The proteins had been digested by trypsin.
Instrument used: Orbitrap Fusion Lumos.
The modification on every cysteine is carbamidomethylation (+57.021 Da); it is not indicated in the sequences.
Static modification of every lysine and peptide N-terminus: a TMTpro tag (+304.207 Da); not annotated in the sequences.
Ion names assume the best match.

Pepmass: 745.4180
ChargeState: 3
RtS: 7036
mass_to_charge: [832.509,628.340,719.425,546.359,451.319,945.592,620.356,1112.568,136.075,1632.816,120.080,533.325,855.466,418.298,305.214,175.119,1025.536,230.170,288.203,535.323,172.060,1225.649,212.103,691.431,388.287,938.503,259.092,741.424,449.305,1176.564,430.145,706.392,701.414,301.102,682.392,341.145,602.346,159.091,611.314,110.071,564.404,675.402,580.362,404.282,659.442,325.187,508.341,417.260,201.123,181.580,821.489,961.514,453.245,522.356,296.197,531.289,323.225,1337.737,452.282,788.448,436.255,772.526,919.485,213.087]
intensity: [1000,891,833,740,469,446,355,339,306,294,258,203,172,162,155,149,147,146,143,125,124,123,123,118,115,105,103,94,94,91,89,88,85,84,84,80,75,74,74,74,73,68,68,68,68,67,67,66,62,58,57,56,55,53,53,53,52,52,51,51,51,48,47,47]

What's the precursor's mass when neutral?
The neutral mass is 2233.232 Da, from (m/z − 1.00728) × 3.

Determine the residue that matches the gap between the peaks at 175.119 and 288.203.
The gap equals 113.084 and corresponds to leucine or isoleucine (L/I), which has a residue mass of 113.084.

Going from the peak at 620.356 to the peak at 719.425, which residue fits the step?
The separation is 99.069, consistent with valine (V) at residue mass 99.068.

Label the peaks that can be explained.
b5 = 832.509, y6 = 628.340, b4 = 719.425, b6 = 945.592, b3 = 620.356, y11-CH4SO = 1112.568, b2 = 533.325, y8 = 855.466, b1 = 418.298, tag ion = 305.214, y1 = 175.119, y10-CH4SO = 1025.536, y2 = 288.203, y12-CH4SO = 1225.649, int PGG = 212.103, a4 = 691.431, y9-CH4SO = 938.503, y7 = 741.424, y11 = 1176.564, b4-H2O = 701.414, int PGGE = 341.145, b3-H2O = 602.346, y6-NH3 = 611.314, int NLP = 325.187, int LS = 201.123, y5 = 531.289

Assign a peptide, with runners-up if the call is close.
1. LDSVLLLSSM(ox)NLPGGELR: 99%